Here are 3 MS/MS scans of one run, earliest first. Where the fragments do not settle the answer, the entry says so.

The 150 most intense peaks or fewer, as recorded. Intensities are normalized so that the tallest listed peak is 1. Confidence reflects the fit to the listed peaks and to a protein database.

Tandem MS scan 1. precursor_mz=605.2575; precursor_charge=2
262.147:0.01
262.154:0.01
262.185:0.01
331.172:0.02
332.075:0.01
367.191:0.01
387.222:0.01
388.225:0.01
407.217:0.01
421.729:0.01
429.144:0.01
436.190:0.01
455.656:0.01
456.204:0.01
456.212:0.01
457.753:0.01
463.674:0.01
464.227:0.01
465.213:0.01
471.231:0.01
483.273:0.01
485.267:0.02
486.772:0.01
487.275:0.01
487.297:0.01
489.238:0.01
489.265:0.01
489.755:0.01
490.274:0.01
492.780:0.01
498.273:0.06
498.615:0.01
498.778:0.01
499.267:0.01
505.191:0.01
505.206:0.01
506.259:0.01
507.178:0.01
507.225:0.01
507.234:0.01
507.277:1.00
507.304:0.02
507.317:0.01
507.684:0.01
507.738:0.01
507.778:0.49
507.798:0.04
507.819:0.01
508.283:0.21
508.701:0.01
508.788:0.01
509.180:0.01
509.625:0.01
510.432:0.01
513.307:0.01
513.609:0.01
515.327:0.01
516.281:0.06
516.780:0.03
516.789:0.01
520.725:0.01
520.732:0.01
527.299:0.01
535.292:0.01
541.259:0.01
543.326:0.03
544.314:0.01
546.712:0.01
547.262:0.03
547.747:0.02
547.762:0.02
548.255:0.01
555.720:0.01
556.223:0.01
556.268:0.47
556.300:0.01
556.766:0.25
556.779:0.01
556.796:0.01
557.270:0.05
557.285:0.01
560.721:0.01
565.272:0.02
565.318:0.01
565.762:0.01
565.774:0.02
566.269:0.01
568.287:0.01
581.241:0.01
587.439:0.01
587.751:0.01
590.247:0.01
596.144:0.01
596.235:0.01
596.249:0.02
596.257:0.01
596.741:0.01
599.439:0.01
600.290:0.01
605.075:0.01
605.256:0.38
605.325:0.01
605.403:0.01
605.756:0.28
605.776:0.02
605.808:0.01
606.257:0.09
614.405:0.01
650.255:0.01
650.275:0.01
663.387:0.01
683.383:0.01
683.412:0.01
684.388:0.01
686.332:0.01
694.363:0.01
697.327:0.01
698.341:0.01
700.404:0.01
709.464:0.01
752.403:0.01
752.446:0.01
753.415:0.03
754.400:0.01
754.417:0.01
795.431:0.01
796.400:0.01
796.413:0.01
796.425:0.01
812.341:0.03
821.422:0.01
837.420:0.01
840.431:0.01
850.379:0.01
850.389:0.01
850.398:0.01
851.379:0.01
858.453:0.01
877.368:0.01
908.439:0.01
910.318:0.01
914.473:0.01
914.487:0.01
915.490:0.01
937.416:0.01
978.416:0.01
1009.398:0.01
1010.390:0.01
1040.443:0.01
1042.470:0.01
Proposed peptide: VTVSRAS[Phospho]S[Phospho]SR
Estimated probability: 0.60
Other candidates: VTVSRAS[Phospho]SS[Phospho]R - 0.25; VTVS[Phospho]RASS[Phospho]SR - 0.05
The peaks do not settle the modification site.
Precursor neutral mass: 1208.500 Da
Ion assignments (first sequence):
- prec-H3PO4(2+), 556.268
- prec(2+), 605.256
- prec(2+) isotope, 605.756
- prec-H3PO4(2+) isotope, 556.766
- prec(2+) 2nd isotope, 606.257
- prec-H3PO4(2+) 2nd isotope, 557.270
- b5, 543.326
- y7-H3PO4, 812.341
- prec-H2O(2+), 596.249
- y3-H3PO4, 331.172
- prec-NH3(2+), 596.741
- y8-H3PO4(2+), 456.212
- y2, 262.147
- y9(2+) isotope, 556.223
- b7-H3PO4, 683.383
- y9(2+), 555.720
- b4, 387.222
- y9-H2O(2+), 546.712
- b7-H3PO4 isotope, 684.388
- a5, 515.327
- y3, 429.144
- b9-H3PO4, 937.416
- y7(2+), 455.656
- b8-H3PO4, 850.379
- y8(2+), 505.191
- y8, 1009.398
- y7, 910.318
- y4, 596.144

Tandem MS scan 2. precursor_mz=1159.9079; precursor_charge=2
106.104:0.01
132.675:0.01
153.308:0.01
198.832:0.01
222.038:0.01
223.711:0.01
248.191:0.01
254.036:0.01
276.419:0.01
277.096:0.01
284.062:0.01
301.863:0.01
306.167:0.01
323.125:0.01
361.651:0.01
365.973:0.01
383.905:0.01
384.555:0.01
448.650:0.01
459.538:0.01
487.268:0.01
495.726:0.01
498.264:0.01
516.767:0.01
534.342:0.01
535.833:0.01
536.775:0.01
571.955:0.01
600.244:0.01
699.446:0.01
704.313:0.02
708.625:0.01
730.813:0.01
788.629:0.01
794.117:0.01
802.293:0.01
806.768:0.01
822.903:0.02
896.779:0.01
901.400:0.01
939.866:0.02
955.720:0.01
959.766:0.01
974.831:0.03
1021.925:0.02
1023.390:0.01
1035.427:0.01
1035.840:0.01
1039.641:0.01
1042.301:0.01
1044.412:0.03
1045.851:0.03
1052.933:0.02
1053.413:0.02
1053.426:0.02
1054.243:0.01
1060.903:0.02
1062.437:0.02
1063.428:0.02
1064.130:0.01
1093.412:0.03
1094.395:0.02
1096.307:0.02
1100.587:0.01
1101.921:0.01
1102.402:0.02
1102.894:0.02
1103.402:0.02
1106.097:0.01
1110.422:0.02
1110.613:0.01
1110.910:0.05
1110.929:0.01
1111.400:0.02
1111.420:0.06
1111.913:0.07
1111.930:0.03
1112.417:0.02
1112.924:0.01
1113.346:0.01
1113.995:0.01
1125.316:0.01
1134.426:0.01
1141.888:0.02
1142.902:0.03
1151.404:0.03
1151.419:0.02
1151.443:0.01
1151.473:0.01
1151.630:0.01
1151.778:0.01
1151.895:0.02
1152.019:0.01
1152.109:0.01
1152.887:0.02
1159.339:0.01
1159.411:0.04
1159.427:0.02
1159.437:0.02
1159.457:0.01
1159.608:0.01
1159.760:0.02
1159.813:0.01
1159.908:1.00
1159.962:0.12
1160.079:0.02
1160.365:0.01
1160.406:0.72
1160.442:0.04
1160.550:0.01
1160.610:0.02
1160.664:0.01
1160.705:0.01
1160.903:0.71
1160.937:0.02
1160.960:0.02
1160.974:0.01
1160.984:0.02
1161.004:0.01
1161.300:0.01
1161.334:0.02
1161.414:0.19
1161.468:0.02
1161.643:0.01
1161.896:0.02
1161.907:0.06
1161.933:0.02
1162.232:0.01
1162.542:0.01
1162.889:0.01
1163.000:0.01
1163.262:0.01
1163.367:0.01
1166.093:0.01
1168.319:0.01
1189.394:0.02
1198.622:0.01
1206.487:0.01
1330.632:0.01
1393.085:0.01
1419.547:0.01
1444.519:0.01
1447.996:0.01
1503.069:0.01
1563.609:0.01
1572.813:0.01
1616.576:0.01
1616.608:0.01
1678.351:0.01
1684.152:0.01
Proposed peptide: EVGSTETSQDGDAS[Phospho]SS[Phospho]EGEMR
Estimated probability: 0.45
Other candidates: EVGSTETSQDGDASS[Phospho]S[Phospho]EGEMR - 0.25; EVGSTETSQDGDAS[Phospho]S[Phospho]SEGEMR - 0.20
The peaks do not settle the modification site.
Precursor neutral mass: 2317.801 Da
Ion assignments (first sequence):
- prec(2+), 1159.908
- prec-NH3(2+), 1151.404
- y19(2+), 1045.851
- y9-NH3, 1096.307
- b7, 704.313
- b14, 1444.519
- b9-H2O, 901.400
- b12, 1206.487
- y9, 1113.346
- y8, 1042.301

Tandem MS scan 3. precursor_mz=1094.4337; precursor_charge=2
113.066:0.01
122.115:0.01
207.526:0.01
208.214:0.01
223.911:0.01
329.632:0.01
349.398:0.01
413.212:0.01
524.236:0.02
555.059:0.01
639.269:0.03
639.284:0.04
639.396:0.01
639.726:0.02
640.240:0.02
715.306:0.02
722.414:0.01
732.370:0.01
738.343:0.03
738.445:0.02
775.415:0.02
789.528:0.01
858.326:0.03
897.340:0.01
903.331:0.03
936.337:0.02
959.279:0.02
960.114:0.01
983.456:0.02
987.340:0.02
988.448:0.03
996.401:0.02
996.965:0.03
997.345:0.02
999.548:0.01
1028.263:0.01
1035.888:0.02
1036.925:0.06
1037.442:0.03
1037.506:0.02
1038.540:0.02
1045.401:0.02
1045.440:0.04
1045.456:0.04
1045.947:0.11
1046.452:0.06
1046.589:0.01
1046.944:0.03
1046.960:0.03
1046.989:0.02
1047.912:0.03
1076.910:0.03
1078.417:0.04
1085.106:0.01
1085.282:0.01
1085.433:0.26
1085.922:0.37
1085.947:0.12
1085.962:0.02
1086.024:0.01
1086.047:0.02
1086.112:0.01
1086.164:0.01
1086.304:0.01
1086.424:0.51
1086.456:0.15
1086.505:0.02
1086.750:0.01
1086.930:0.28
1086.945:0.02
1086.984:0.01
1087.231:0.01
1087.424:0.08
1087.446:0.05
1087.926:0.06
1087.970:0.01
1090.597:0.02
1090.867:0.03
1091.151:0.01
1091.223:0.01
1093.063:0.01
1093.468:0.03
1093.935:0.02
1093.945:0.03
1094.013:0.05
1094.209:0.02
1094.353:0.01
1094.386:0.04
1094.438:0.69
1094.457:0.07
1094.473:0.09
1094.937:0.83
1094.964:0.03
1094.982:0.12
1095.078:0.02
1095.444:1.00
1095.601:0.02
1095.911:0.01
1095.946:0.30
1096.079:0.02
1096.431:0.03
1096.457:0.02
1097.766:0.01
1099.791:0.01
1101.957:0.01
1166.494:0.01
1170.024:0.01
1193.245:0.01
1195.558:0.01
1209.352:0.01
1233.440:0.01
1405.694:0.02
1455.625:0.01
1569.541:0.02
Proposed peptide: QTRS[Phospho]SGS[Phospho]ETEQVVDFSDR
Estimated probability: 0.25
Other candidates: QTRSS[Phospho]GS[Phospho]ETEQVVDFSDR - 0.20; QT[Phospho]RSSGS[Phospho]ETEQVVDFSDR - 0.20; QTRS[Phospho]S[Phospho]GSETEQVVDFSDR - 0.10
The peaks do not settle the modification site.
Precursor neutral mass: 2186.853 Da
Ion assignments (first sequence):
- prec-H2O(2+), 1085.433
- prec-H3PO4(2+), 1045.440
- y6, 738.343
- y5, 639.269
- b5, 640.240
- y4, 524.236
- y10, 1195.558
- b15-H2O(2+), 897.340

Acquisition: The sample was prepared from Homo sapiens. Experimental condition: strain: HEK293T; material: cell lysate; extract: TiO2 phosphopeptide enrichment; genotype: GFP only (control). The protein sample was treated with trypsin for digestion.